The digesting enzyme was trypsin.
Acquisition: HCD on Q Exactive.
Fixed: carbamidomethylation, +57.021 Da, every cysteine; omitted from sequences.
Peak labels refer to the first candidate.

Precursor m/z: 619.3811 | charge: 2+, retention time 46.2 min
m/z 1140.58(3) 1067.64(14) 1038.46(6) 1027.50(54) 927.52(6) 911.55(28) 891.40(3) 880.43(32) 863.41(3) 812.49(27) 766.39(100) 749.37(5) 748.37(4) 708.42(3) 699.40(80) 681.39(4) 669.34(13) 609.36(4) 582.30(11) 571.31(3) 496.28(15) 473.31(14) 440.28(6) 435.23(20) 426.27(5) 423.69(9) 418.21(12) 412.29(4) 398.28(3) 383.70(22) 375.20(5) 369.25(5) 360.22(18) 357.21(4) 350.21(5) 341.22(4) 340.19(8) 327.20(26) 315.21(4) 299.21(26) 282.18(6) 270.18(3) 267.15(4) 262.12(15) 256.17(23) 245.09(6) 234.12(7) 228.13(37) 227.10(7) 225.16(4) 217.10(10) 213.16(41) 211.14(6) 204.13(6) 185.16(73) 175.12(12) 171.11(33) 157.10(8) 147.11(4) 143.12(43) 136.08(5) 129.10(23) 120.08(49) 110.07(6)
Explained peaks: 147.11 -> y1 +K, 204.13 -> y2 +G, 360.22 -> y3 +K[+27.9949], 473.31 -> y4 +L, 699.40 -> y6 +PE, 350.21 -> y6^2, 812.49 -> y7 +L, 911.55 -> y8 +V, 1067.64 -> y10 +GV, 171.11 -> b2 +AV, 228.13 -> b3 +G, 327.20 -> b4 +V, 426.27 -> b5 +V, 129.10 -> y1-H2O, 681.39 -> y6-H2O, 143.12 -> a2, 299.21 -> a4, 398.28 -> a5, 256.17 -> internal VGV, 340.19 -> internal LPE, 369.25 -> internal GVVL, 496.28 -> internal PELK[+27.9949]
Candidate peptides:
  AVGVVLPELK[+27.9949]GK [90%]
Monoisotopic mass: 1236.7442 Da | Precursor mass error: +2.8 ppm | Order not shown by the fragments: A1-V2, P7-E8